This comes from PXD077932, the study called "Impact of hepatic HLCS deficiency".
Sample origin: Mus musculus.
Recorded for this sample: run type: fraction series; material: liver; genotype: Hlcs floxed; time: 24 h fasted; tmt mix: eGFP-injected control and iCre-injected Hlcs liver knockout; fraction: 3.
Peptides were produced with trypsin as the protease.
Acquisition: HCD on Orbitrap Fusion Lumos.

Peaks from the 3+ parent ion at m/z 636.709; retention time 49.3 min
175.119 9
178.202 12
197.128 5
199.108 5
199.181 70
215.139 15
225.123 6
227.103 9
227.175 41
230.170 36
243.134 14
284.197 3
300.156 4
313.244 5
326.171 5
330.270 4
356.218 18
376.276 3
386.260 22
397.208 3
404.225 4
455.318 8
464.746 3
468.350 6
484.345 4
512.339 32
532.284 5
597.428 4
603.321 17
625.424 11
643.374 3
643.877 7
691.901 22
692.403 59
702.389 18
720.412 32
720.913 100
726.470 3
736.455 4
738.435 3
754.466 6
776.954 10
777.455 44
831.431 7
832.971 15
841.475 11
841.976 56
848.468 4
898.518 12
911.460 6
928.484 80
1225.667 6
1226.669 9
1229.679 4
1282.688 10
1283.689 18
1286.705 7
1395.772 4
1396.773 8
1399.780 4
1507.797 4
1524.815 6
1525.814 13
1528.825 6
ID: LLELGPK[TMT6plex]PEVAQQTR [0.99]
PTMs: a TMT 6/10/11-plex tag on K7 | Chemical formula: C82[13C]4H147N22[15N]O25 | Calculated monoisotopic mass: 1907.1043 Da | Matched intensity: 45% | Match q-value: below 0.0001 | Protein match: Coatomer subunit alpha (Copa, Q8CIE6) | Residues: 1128-1142 | Protein's organism: Mus musculus | Residues the ladder does not order: Q13-T14
Matched peaks: {"175.119": "y1", "404.225": "y3", "532.284": "y4", "603.321": "y5", "702.389": "y6", "831.431": "y7", "928.484": "y8", "464.746": "y8²⁺", "643.374": "y9²⁺", "691.901": "y10²⁺", "720.412": "y11²⁺", "776.954": "y12²⁺", "841.475": "y13²⁺", "227.175": "b2", "356.218": "b3", "911.460": "y8-NH3", "199.181": "a2", "300.156": "internal ELG", "326.171": "internal PEV", "397.208": "internal ELGP", "512.339": "internal GPK[TMT6plex]", "625.424": "internal LGPK[TMT6plex]", "230.170": "tag ion"}